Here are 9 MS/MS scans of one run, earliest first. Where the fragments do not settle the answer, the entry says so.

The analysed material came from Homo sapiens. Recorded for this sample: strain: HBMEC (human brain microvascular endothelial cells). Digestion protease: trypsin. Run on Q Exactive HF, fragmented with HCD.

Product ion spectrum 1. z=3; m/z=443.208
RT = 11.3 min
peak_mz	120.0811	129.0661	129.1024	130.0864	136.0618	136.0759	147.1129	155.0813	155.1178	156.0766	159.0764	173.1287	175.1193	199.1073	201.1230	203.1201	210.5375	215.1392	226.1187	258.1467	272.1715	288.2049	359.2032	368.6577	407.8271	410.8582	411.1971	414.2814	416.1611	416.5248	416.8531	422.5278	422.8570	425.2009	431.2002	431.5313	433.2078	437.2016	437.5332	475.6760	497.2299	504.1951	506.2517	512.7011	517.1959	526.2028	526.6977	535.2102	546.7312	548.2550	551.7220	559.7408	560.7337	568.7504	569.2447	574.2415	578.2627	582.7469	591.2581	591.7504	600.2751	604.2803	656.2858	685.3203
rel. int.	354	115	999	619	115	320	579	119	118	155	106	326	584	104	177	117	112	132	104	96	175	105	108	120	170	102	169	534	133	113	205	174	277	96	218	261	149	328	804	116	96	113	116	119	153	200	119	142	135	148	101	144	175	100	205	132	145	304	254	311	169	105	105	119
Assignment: unknown

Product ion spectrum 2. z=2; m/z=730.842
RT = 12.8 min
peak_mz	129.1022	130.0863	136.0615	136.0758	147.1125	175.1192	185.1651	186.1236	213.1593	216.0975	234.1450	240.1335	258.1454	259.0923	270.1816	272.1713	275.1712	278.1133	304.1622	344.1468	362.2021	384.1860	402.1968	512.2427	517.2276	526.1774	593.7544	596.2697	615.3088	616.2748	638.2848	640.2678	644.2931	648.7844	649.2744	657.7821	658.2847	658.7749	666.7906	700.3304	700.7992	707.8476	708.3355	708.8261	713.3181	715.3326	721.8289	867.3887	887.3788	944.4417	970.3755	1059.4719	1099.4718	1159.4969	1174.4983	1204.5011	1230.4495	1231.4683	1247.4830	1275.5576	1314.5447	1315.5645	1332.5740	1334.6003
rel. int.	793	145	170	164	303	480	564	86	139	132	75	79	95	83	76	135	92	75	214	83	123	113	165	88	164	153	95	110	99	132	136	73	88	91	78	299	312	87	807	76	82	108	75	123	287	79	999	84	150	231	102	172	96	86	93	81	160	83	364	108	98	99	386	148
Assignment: unidentified

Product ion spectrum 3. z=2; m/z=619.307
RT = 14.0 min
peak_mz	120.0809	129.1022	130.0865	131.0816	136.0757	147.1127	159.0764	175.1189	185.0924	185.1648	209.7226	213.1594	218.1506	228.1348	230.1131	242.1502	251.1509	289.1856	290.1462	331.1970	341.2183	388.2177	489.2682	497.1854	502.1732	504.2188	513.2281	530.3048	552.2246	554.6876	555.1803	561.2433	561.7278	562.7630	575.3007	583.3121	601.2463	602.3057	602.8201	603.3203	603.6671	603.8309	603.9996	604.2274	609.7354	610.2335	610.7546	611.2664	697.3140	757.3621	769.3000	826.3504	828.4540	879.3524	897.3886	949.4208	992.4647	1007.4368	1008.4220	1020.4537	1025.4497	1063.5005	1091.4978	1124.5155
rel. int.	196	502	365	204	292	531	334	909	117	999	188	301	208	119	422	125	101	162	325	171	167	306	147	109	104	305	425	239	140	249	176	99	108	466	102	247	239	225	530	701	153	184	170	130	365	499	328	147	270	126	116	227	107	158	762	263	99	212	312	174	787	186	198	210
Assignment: IVQAEGEAEAAK with a sodium ion in place of a proton (+21.982 Da); the site is not settled
Certainty: probable, 90%
What each peak is: 185.1648 a2, 1025.4497 y10, 897.3886 y9, 147.1127 y1, 129.1022 y1-H2O, 562.7630 y11 2+, 513.2281 y10 2+, 130.0865 y1-NH3, 1008.4220 y10-NH3, 504.2188 y10-H2O 2+, 213.1594 b2, 697.3140 y7, 949.4208 b9, 826.3504 y8, 1007.4368 y10-H2O, 1124.5155 y11, 218.1506 y2, 1091.4978 b11, 1063.5005 a11, 1020.4537 b10, 341.2183 b3, 289.1856 y3, 489.2682 y5, 228.1348 int. VQ, 992.4647 a10

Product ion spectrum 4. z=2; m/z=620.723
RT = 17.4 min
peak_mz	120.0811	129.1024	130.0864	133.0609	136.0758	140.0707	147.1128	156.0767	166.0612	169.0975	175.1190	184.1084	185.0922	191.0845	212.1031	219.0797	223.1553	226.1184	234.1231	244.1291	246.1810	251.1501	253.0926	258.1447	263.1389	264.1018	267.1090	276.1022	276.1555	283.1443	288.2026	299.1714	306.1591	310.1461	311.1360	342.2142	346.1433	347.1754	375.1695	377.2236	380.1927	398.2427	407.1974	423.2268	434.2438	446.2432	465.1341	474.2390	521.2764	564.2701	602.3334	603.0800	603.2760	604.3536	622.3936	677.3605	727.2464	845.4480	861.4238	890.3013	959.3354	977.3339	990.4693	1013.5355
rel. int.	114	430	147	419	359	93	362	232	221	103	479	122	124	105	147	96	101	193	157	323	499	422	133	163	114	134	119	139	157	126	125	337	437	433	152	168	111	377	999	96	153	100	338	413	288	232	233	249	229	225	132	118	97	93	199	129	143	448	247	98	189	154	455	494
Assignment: GGHMDDGGYSMN
Certainty: likely, 70%
Also possible: other (unlikely, 30%)
What each peak is: 133.0609 y1, 136.0758 immonium Y, 959.3354 b10-H2O, 977.3339 b10, 727.2464 b8, 264.1018 y2, 890.3013 b9

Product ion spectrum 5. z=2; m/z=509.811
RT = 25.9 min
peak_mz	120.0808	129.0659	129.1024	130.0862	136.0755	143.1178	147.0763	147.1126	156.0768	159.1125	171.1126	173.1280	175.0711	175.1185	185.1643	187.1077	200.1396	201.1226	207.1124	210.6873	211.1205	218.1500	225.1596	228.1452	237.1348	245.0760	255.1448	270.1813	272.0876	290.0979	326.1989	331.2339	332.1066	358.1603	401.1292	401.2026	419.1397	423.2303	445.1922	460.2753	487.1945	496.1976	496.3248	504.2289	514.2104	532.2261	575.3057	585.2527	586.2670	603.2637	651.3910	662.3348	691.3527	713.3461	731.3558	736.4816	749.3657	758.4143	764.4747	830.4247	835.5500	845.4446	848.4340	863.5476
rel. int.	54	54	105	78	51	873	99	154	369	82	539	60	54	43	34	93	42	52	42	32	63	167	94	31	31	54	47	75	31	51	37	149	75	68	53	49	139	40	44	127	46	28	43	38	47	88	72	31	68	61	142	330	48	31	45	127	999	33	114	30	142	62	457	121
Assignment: ARPVINIVH
Certainty: possible, 45%
Also possible: other (possible, 55%)
What each peak is: 156.0768 y1, 651.3910 b6, 835.5500 a8, 736.4816 a7, 863.5476 b8, 764.4747 b7, 211.1205 b2-NH3, 255.1448 y2, 326.1989 b6 2+, 237.1348 y2-H2O, 228.1452 b2

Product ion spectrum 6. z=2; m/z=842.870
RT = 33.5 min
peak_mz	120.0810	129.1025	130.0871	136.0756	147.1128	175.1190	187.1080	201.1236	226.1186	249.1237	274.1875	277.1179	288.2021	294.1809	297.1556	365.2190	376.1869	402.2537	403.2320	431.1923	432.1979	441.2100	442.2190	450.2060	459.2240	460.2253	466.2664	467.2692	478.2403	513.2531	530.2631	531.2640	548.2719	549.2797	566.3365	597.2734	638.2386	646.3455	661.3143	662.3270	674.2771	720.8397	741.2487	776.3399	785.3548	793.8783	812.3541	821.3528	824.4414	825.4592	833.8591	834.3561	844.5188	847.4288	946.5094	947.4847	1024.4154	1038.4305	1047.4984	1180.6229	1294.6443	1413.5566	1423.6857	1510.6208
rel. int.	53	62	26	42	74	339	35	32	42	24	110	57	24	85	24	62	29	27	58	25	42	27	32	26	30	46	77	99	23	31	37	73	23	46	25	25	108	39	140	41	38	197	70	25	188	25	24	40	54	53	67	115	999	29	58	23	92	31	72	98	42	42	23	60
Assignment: DVQGTDASLDEELDR, carrying a sodium ion in place of a proton (+21.982 Da) at an undetermined site
Certainty: possible, 40%
Also possible: other (possible, 60%)
What each peak is: 175.1190 y1, 785.3548 y14 2+, 661.3143 y5, 834.3561 parent-NH3 2+, 638.2386 b6, 1024.4154 b10, 1047.4984 y9, 833.8591 parent-H2O 2+, 1510.6208 b14, 403.2320 y3, 187.1080 a2, 776.3399 y6

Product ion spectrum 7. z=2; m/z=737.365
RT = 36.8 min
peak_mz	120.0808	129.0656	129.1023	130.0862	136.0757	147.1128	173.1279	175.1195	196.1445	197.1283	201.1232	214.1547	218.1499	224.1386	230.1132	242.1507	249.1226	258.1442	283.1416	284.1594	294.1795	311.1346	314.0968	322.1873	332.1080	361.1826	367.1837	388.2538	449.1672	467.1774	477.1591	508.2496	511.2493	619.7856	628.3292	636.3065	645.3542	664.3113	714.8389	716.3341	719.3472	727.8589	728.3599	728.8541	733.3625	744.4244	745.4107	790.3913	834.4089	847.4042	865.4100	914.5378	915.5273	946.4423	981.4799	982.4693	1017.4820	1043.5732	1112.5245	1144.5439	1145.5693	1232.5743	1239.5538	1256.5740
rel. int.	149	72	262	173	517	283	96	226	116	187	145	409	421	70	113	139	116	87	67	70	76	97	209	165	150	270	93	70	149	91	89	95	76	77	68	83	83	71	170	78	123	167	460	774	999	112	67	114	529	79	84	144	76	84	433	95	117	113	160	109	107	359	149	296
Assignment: QISQAYEVLSDAK with a sodium ion in place of a proton (+21.982 Da); the site is not settled
Certainty: possible, 40%
Also possible: other (possible, 60%)
What each peak is: 728.8541 parent-NH3 2+, 136.0757 immonium Y, 728.3599 parent-H2O 2+, 218.1499 y2, 214.1547 a2, 1232.5743 y11, 1256.5740 b11, 147.1128 y1, 129.1023 y1-H2O, 130.0862 y1-NH3, 1239.5538 b11-NH3, 201.1232 y2-NH3, 242.1507 b2, 1017.4820 y9, 946.4423 y8, 511.2493 b5-NH3, 224.1386 b2-H2O

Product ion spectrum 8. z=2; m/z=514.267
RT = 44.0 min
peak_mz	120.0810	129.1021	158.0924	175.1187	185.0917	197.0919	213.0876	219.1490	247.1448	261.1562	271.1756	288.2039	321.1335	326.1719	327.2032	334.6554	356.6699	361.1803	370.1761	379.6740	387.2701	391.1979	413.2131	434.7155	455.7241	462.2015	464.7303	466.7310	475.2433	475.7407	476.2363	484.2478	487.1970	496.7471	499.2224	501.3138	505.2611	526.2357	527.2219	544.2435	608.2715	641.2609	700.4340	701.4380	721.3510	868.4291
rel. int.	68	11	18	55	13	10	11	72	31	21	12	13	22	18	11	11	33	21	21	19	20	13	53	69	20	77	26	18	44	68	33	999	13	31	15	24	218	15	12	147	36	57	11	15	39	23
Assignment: VFLENVIR, carrying a calcium ion in place of two protons (+37.947 Da) at an undetermined site
Certainty: likely, 75%
Also possible: other (unlikely, 25%)
What each peak is: 505.2611 parent-H2O 2+, 219.1490 a2, 120.0810 immonium F, 641.2609 b5, 175.1187 y1, 247.1448 b2, 464.7303 y7 2+, 501.3138 y4, 455.7241 y7-H2O 2+, 387.2701 y3, 158.0924 y1-NH3, 499.2224 a4, 288.2039 y2, 391.1979 y6 2+, 271.1756 y2-NH3, 527.2219 b4, 334.6554 y5 2+, 327.2032 int. NVI

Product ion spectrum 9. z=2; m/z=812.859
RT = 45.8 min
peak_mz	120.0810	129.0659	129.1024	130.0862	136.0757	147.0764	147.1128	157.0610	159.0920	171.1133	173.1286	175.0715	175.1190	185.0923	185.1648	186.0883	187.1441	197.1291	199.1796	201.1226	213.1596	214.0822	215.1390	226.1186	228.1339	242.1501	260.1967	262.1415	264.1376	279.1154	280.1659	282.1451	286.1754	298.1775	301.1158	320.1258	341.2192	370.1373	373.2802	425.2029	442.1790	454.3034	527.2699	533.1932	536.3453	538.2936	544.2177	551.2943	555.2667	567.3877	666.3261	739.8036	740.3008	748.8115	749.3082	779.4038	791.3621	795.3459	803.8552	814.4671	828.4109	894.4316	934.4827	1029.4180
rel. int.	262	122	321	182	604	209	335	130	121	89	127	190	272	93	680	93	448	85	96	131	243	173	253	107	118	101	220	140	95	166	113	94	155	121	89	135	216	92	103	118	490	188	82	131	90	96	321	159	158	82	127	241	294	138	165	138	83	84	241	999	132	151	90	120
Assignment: TIAVDFASEDIYDK and a potassium ion in place of a proton (+37.956 Da), position not fixed by the fragments
Certainty: possible, 40%
Also possible: other (possible, 60%)
What each peak is: 136.0757 immonium Y, 187.1441 a2, 147.1128 y1, 129.1024 y1-H2O, 120.0810 immonium F, 215.1390 b2, 803.8552 parent-H2O 2+, 130.0862 y1-NH3, 286.1754 b3, 262.1415 y2, 425.2029 y3, 197.1291 b2-H2O